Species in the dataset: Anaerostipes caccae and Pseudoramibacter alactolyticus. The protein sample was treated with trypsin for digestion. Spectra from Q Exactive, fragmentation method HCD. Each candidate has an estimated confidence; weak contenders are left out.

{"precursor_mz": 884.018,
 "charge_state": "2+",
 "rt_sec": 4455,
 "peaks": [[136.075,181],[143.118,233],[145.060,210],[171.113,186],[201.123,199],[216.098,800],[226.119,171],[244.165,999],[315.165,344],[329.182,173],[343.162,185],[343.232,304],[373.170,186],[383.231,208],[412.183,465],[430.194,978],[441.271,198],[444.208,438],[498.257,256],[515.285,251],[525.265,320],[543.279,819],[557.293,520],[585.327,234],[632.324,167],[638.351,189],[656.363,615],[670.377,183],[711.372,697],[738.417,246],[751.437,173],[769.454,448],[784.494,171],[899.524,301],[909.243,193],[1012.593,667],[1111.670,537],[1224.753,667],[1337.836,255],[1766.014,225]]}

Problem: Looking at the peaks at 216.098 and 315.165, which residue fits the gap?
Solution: Gap: 99.067 | Match: valine (V) | Residue mass: 99.068

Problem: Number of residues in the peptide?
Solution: 18 residues.

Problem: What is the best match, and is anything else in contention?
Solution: {"SGAVDIIIVDSVAALVPK": 0.99}

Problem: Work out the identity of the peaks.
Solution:
ion	m/z
y2+	244.165
b5+	430.194
b6+	543.279
b3+	216.098
y12+	1224.753
b7+	656.363
y11+	1111.670
b5-H2O+	412.183
b8+	769.454
b4+	315.165
b6-H2O+	525.265
y3+	343.232
y9+	899.524
y13+	1337.836
a6+	515.285
internal AV-CO	143.118
b2+	145.060
internal VDII	441.271
b7-H2O+	638.351
internal DSVA	373.170
internal AV	171.113
internal GAVD	343.162
b8-H2O+	751.437
internal SVAA	329.182
y8+	784.494

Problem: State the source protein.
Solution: Protein RecA (recA, B0MJ53, Anaerostipes caccae), residues 136 to 153.

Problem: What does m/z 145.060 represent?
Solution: The signal at m/z 145.060 is annotated b2+: the first 2 residues (SG), charge 1+.

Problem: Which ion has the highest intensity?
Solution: The signal at m/z 244.165 is annotated y2+: the last 2 residues (PK), charge 1+.

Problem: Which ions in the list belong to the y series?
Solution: y2, y3, y8, y9, y11, y12 and y13.